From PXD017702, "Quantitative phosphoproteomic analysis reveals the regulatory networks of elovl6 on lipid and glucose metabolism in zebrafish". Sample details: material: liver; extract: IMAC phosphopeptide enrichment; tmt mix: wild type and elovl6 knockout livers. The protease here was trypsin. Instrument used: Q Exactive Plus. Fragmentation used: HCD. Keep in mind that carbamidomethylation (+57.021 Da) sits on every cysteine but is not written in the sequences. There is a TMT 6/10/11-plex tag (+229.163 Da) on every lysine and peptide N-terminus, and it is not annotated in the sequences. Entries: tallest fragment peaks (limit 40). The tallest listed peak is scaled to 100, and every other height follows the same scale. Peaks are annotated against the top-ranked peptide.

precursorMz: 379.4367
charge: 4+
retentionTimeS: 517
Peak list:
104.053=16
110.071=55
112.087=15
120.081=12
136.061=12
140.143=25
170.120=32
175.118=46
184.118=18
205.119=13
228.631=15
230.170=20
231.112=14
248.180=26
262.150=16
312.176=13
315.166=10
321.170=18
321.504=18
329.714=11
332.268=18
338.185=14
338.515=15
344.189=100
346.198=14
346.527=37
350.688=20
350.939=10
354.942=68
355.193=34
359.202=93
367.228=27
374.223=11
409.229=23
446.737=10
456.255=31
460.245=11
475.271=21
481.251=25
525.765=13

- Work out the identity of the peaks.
  y1 +R at 175.118 | y2 +S at 262.150 | y3 +P at 359.202 | y4 +P at 456.255 | y4^2+ at 228.631 | b1 +H at 367.228 | b1^2+ at 184.118 | b5^2+ at 446.737 | y8-H3PO4^2+ at 460.245 | y9-H3PO4^2+ at 525.765 | b6-H3PO4^2+ at 481.251 | precursor-H3PO4^4+ at 354.942 | imm(M) at 104.053 | imm(H) at 110.071 | imm(R-NH3) at 112.087 | cleaved tag at 230.170 | precursor-H3PO4^4+ 13C at 355.193

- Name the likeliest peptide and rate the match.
  HMTRHS[Phospho]PPSR
Conf.: confident

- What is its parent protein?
  Serine/arginine-rich splicing factor 9 (srsf9, F1QVC6), residues 221 to 230.

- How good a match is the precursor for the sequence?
  The m/z calculates to 379.4367, so the error is 0.0 ppm.

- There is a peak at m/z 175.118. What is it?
  Identity of m/z 175.118: y1 - the last residue (R), charge 1+.